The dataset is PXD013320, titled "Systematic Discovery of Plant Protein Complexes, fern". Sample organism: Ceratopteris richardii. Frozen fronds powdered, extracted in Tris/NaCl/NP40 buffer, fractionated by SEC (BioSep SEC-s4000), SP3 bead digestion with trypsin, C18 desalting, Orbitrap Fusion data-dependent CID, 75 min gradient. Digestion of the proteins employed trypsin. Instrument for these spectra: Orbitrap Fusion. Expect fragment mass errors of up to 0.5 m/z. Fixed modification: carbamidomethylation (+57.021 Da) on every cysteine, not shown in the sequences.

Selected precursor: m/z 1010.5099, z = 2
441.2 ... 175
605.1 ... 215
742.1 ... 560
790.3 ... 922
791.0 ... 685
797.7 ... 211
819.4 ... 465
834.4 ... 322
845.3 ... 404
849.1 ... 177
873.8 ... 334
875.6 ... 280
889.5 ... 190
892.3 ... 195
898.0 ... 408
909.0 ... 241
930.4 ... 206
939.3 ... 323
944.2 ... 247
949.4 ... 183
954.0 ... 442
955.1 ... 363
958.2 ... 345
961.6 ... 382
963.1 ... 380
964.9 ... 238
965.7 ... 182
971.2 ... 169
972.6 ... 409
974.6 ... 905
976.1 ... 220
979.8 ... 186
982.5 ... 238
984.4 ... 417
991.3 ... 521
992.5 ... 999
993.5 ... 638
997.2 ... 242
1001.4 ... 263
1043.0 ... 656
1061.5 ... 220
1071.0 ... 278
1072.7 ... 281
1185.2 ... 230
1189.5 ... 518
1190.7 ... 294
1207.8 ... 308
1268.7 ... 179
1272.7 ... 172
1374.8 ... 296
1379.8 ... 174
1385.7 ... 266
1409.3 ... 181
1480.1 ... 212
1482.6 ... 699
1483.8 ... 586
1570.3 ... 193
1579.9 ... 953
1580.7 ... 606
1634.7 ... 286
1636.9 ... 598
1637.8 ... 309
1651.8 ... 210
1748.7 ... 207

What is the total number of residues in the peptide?
20 residues.

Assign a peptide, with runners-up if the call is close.
GPASAGPPPVVESIDYNPPR (confidence 99%)

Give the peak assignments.
441.2  b(6)
742.1  y(13)++
790.3  y(14)++
898.0  y(17)++
930.4  b(11)
961.6  y(8)
982.5  y(19)++
1001.4  precursor-H2O++
1072.7  y(9)-H2O
1189.5  y(10)
1190.7  y(10) isotope
1374.8  b(15)
1385.7  y(12)
1482.6  y(13)
1579.9  y(14)
1580.7  y(14) isotope
1634.7  b(17)-NH3
1636.9  y(15)
1637.8  y(15) isotope
1651.8  b(17)
1748.7  b(18)